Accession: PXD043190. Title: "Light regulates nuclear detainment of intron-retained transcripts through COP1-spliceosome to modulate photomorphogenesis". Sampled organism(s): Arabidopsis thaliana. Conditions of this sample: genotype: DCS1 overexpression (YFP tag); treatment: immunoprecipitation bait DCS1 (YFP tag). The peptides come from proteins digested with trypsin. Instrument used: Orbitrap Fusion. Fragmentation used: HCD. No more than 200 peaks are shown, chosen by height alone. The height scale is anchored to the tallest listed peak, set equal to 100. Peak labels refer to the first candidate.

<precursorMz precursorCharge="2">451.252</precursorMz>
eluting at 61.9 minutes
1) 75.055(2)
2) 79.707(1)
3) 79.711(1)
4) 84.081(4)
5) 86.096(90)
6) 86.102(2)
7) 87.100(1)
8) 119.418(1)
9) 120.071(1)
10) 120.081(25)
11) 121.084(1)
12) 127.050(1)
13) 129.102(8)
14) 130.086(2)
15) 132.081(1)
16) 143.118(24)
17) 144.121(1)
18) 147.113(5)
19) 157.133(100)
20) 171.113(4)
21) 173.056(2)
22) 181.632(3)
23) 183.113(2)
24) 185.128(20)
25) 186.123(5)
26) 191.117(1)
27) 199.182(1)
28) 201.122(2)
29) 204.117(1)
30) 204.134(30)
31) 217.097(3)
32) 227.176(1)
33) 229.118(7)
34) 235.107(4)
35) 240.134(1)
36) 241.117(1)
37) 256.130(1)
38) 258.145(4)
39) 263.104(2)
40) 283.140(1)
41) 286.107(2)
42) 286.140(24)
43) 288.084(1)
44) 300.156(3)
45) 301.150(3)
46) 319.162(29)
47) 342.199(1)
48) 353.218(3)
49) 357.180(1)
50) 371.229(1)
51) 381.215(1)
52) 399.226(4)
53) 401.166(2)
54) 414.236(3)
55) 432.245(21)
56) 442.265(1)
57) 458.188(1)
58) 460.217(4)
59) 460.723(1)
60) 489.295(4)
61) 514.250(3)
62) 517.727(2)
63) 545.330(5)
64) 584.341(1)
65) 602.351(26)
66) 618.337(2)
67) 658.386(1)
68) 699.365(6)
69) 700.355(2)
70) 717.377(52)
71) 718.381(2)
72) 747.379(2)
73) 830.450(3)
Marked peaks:
m/z 157.133: a2
m/z 86.096: imm. L/I
m/z 717.377: y7
m/z 204.134: y2
m/z 319.162: y3
m/z 602.351: y6
m/z 286.140: LDG internal
m/z 143.118: GL-28 internal
m/z 432.245: y4
m/z 185.128: b2
m/z 129.102: y1-18
m/z 229.118: LD internal
m/z 699.365: y7-18
m/z 545.330: y5
m/z 186.123: y2-18
m/z 147.113: y1
m/z 399.226: LDGL internal
m/z 84.081: imm. K-17
m/z 171.113: GL internal
m/z 301.150: y3-18
m/z 414.236: y4-18
m/z 300.156: b3
m/z 173.056: DG internal
m/z 201.122: LD-28 internal
m/z 718.381: y7 isotope
m/z 130.086: y1-17
m/z 700.355: y7-17
m/z 584.341: y6-18
m/z 357.180: b4
m/z 87.100: imm. L/I isotope
m/z 342.199: LLD internal
m/z 144.121: GL-28 internal isotope
m/z 227.176: LL internal
m/z 199.182: LL-28 internal
Peptide call: ALDGLLDGK (99%)
Matched intensity: 84% | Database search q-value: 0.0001 | Measured neutral mass: 900.489 Da | Residues whose order the peaks leave open: A1-L2